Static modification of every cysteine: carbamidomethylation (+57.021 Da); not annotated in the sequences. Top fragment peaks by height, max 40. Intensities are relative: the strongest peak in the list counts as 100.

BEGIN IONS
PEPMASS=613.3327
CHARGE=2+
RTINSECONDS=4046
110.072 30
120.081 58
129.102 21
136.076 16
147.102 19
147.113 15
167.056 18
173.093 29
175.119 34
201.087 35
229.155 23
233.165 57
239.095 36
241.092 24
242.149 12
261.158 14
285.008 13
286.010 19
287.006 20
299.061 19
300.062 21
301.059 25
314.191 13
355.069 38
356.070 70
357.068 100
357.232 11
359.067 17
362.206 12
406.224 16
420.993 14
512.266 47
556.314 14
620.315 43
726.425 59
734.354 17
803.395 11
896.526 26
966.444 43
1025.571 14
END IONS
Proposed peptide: AEEGLLGGVAGPR
Match confidence: 90%
Chemical formula: C52H88N16O18 | Calculated mass: 1224.6463 Da | Intensity explained: 19% | From protein: Flagellar associated protein (CHLRE_02g077600v5, A0A2K3E0D7) | Residues: 1435-1447 | Order taken from the database: A1-E2, G4-L5, L6-G7, G8-P12
Assignments:
173.093	a2
175.119	y1
201.087	b2
556.314	y6
726.425	y8
896.526	y10
1025.571	y11

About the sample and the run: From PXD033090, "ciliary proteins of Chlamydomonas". Sample source (organism): Chlamydomonas reinhardtii. Conditions of this sample: strain: 21gr (CC-1690, mt+); genotype: wild type; material: cilia. Proteolytic enzyme: trypsin. Measured on Q Exactive HF (HCD).